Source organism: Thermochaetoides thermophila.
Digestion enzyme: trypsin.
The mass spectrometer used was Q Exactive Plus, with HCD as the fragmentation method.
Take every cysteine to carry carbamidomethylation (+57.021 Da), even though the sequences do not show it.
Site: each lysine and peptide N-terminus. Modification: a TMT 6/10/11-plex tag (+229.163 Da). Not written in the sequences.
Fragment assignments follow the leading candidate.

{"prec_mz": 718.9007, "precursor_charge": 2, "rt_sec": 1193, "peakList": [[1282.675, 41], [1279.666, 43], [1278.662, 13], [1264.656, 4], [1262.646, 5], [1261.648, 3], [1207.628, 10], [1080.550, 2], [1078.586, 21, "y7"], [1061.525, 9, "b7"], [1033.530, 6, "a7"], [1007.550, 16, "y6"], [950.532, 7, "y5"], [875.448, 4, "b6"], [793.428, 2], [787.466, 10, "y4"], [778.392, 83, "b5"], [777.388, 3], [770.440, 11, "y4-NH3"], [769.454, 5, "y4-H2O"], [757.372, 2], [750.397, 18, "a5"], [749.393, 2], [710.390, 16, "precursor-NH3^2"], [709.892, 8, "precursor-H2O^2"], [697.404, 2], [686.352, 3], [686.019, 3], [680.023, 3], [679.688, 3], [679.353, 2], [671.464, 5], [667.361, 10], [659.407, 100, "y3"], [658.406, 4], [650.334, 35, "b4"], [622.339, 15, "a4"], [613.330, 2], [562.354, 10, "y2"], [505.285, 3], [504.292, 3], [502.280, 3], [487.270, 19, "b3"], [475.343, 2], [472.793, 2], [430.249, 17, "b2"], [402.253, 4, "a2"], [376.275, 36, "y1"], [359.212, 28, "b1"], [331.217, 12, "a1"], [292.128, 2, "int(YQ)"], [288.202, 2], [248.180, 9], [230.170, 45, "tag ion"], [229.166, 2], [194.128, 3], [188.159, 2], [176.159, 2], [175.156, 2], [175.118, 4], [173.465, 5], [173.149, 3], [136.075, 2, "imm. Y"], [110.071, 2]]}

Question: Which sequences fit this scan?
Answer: EAGYQPWK
Match probability: 0.99
Also possible: none in contention

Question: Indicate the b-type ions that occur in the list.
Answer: b1, b2, b3, b4, b5, b6 and b7.

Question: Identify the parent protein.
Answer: Mitochondrial inner membrane protein oxa1-like protein (CTHT_0069130, G0SH89, Chaetomium thermophilum), residues 303 to 310.

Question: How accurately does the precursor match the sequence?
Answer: Using the theoretical m/z of 718.9005, one obtains an error of +0.2 ppm.

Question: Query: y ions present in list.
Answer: y1, y2, y3, y4, y5, y6 and y7.